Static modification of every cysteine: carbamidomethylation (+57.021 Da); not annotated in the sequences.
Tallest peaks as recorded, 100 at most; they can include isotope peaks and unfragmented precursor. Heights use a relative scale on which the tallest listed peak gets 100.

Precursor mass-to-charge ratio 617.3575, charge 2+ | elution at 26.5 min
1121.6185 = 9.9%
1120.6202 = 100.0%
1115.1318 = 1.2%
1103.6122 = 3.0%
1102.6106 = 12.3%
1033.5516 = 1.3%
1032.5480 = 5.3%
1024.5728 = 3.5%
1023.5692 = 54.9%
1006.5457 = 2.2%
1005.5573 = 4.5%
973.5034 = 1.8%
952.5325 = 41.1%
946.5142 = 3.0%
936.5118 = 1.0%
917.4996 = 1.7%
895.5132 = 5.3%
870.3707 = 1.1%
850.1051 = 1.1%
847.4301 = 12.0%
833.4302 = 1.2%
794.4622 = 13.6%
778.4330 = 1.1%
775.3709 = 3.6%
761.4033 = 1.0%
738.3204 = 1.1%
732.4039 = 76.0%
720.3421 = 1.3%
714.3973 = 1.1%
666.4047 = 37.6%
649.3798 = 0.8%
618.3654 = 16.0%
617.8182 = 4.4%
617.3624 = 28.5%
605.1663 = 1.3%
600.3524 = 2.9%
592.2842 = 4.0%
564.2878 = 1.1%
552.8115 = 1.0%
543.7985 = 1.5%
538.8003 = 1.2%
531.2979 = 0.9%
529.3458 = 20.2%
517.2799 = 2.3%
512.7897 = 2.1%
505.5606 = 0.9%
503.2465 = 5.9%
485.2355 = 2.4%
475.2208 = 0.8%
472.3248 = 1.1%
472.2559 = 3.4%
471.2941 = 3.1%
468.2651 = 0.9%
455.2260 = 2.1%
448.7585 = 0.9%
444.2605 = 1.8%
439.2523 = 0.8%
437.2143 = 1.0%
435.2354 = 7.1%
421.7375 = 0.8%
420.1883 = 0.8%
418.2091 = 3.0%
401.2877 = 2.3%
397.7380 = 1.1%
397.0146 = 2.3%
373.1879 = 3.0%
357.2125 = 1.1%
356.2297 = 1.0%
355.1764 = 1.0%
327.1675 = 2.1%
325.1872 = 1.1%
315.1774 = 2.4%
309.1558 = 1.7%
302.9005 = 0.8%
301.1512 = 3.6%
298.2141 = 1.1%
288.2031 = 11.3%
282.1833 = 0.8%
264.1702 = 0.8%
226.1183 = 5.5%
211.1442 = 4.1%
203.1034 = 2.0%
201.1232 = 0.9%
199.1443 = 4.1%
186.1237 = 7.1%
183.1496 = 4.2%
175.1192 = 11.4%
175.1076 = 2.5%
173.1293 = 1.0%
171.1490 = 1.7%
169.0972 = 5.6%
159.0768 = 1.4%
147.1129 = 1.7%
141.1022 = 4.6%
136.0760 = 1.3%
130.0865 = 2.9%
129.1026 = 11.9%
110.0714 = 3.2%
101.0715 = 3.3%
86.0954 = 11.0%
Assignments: 86.10 = immonium L/I, 101.07 = immonium Q, 110.07 = immonium H, 141.10 = int PA-CO, 159.08 = int GT, 169.10 = int PA, 175.12 = y1, 183.15 = a2, 211.14 = b2, 226.12 = int PAG, 264.17 = b3-H2O, 282.18 = b3, 288.20 = y2, 298.21 = int ALI, 327.17 = int PAGT, 373.19 = b8-NH3(2+), 397.74 = y7(2+), 401.29 = y3, 439.25 = y8-H2O(2+), 455.23 = int PAGTQ, 472.32 = y4, 529.35 = y5, 592.28 = int PAGTQH, 649.38 = y6-NH3, 666.40 = y6, 794.46 = y7, 833.43 = b9, 895.51 = y8, 946.51 = b10, 952.53 = y9, 1005.56 = y10-H2O, 1006.55 = y10-NH3, 1023.57 = y10, 1024.57 = y10 M+1, 1102.61 = y11-H2O, 1103.61 = y11-H2O M+1, 1120.62 = y11, 1121.62 = y11 M+1
Best candidate: IPAGTQHGALIR (0.99)
Modifications: none | Theoretical neutral mass: 1232.6990 Da | Error: +1.2 ppm | Intensity explained: 61% | Source protein: Chaperone protein DnaJ (dnaJ, A0A0B7GUY6) | Position in protein: 307-318 | Order not shown by the fragments: none
Another precursor seems to contribute: TTGKDPSIPYR, 2+, precursor 617.83. Ions: 203.10 = b2, 435.24 = y3, 503.25 = b5, 732.40 = y6, 847.43 = y7, 1032.55 = y9

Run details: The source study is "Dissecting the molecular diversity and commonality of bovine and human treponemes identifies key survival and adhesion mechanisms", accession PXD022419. Sample conditions: organism: Treponema phagedenis; material: cell pellet. Protein digestion was performed with trypsin. The mass spectrometer used for acquisition was Q Exactive.